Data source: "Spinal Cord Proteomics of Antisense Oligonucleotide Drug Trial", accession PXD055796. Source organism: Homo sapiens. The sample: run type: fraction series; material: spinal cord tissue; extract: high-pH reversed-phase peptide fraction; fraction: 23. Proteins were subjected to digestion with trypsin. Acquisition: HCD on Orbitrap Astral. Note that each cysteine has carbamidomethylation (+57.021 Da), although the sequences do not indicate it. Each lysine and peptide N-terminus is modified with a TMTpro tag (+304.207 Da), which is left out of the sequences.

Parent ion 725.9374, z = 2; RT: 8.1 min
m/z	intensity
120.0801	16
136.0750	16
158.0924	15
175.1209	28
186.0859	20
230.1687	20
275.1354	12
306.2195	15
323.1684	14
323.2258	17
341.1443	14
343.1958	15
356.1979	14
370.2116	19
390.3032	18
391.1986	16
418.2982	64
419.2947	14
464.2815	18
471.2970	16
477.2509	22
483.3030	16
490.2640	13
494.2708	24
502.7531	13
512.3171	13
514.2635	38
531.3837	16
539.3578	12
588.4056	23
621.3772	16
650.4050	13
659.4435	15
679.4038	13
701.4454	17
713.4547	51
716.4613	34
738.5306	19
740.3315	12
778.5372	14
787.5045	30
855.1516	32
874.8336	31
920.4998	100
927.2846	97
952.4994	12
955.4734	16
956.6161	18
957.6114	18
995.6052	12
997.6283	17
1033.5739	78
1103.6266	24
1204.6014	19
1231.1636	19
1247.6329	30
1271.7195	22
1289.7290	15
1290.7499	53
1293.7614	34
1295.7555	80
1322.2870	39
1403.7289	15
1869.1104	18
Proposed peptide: LLGAGAVAYGVR [99%]
Precursor error: -1.8 ppm; Share of listed intensity explained: 34%; Bond coverage: 8 of 11; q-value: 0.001; Observed mass: 1449.860 Da; Peptide ends: one end was not made by the enzyme; Residues whose order the peaks leave open: V7-A8, Y9-V11
Assignments: 175.1209 y1; 494.2708 y4; 920.4998 y10; 1033.5739 y11; 418.2982 b1; 531.3837 b2; 588.4056 b3; 659.4435 b4; 716.4613 b5; 787.5045 b6; 957.6114 b8; 158.0924 y1-NH3; 477.2509 y4-NH3; 390.3032 a1; 186.0859 int. GAG; 391.1986 int. VAYG; 136.0750 imm Y